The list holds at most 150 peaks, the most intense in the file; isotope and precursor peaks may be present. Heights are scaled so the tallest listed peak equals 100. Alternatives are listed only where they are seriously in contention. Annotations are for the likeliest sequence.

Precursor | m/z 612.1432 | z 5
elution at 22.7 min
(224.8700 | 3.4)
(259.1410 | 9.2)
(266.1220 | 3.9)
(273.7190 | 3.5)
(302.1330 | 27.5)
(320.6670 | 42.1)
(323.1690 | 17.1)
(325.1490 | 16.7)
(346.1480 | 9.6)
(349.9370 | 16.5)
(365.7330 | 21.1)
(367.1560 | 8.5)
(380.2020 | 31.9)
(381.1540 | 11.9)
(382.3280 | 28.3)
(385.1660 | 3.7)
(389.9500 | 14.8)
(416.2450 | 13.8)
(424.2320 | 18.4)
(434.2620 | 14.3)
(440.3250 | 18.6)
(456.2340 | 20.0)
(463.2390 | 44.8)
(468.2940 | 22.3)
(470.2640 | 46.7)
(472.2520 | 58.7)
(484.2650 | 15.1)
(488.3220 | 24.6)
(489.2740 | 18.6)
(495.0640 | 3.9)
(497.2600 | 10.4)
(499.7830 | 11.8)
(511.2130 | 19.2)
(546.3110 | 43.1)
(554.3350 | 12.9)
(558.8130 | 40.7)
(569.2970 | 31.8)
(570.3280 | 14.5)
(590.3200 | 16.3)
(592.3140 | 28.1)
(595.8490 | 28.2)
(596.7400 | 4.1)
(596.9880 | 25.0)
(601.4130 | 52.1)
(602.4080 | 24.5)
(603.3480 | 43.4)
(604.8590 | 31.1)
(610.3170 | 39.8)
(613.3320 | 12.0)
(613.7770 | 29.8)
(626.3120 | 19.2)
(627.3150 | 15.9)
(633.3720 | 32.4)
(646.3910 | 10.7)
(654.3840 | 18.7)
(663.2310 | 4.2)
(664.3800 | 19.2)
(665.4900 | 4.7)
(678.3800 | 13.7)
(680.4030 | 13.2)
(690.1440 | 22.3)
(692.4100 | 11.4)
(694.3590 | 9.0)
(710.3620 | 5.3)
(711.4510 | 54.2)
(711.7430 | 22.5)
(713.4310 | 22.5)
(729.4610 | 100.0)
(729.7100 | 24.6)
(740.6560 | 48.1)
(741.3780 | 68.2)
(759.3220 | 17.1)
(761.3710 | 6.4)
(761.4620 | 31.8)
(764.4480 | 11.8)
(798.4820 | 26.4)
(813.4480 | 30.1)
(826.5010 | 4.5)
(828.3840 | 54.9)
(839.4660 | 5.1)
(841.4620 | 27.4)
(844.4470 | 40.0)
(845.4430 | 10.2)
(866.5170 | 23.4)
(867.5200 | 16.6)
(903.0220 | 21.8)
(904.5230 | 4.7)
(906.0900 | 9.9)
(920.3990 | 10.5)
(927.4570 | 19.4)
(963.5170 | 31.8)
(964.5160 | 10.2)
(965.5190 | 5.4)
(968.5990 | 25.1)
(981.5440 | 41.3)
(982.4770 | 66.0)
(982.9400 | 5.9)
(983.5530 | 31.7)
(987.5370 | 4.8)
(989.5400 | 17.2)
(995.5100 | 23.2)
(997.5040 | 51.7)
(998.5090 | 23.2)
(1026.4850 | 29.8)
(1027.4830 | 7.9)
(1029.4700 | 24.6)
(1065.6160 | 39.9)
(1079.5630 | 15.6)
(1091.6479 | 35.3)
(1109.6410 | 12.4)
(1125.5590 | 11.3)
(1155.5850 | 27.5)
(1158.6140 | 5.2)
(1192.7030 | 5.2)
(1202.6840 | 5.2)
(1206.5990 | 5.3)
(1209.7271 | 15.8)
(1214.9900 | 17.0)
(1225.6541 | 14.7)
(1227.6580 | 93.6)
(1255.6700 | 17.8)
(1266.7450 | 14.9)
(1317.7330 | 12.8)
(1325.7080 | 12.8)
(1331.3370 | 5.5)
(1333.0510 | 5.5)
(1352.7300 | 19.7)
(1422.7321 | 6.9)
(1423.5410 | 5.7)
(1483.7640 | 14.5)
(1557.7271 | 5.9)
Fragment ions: 259.14 is y2-17 | 302.13 is b3 | 488.32 is y4 | 546.31 is y9-17(2+) | 595.85 is y10-17(2+) | 601.41 is y5 | 711.45 is y6-18 | 729.46 is y6 | 866.52 is y7 | 867.52 is y7 13C | 927.46 is b9 | 1065.62 is y19(2+) | 1091.65 is y9-17 | 1125.56 is b11
Shortlist:
1. VSDIRPGSDPTKPDATLVVKNHQLIVTR: 90%
PTMs: none; Elemental formula: C133H226N40O42; Calculated monoisotopic mass: 3055.6778 Da; Precursor mass error: +0.6 ppm; Explained intensity: 17%; Backbone bonds with an ion: 7 of 27; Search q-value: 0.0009; Source protein: Inter-alpha-trypsin inhibitor heavy chain H3 (ITIH3, Q06033); Location: 821-848; Protein's organism: Homo sapiens; Neutral mass: 3055.680 Da; Order not fixed by the main ion series: V1-D3, I4-D9, P10-T11, K12-N21, I25-R28

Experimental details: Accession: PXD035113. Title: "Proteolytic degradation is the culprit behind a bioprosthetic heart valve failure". The origin of the sample is Homo sapiens. Proteolytic enzyme: trypsin. Tandem mass spectra were obtained on maXis.